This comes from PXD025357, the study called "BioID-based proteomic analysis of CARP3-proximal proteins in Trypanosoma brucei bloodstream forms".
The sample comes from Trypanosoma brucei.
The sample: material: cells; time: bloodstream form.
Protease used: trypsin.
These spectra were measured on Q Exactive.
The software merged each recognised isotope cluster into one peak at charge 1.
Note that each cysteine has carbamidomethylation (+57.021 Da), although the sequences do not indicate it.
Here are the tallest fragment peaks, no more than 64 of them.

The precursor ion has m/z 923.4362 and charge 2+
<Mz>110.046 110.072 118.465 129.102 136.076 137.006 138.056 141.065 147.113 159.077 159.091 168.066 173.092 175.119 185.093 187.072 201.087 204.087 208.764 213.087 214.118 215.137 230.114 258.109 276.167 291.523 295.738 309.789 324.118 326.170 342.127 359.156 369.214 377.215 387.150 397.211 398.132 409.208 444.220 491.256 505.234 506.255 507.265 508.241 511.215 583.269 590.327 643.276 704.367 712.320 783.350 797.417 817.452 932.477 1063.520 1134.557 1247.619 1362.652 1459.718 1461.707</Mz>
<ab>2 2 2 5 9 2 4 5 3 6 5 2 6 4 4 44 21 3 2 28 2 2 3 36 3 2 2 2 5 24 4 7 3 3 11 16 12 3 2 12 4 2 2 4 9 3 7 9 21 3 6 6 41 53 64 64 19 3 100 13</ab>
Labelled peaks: 175.119 (y1 +R), 276.167 (y2 +T), 377.215 (y3 +T), 491.256 (y4 +N), 590.327 (y5 +V), 704.367 (y6 +N), 817.452 (y7 +I), 932.477 (y8 +D), 1063.520 (y9 +M), 1134.557 (y10 +A), 1362.652 (y12 +DL), 1459.718 (y13 +P), 187.072 (b2 +GE), 258.109 (b3 +A), 387.150 (b4 +E), 712.320 (b7 +PDL), 783.350 (b8 +A), 159.077 (a2), 230.114 (a3), 359.156 (a4), 173.092 (internal EA-CO), 185.093 (internal PD-CO), 201.087 (internal EA), 213.087 (internal PD), 214.118 (internal NV), 324.118 (internal EPD-H2O), 326.170 (internal PDL), 342.127 (internal EPD), 397.211 (internal PDLA), 643.276 (internal PDLAMD)
Peptide: GEAEPDLAMDINVNTTR
Confidence: 0.99
Elemental formula: C75H124N22O30S
Precursor error: +0.2 ppm
Cleavages seen: 14 of 16
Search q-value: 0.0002
Protein's organism: Trypanosoma brucei
Measured neutral mass: 1844.858 Da
Order taken from the database: G1-E2, D6-L7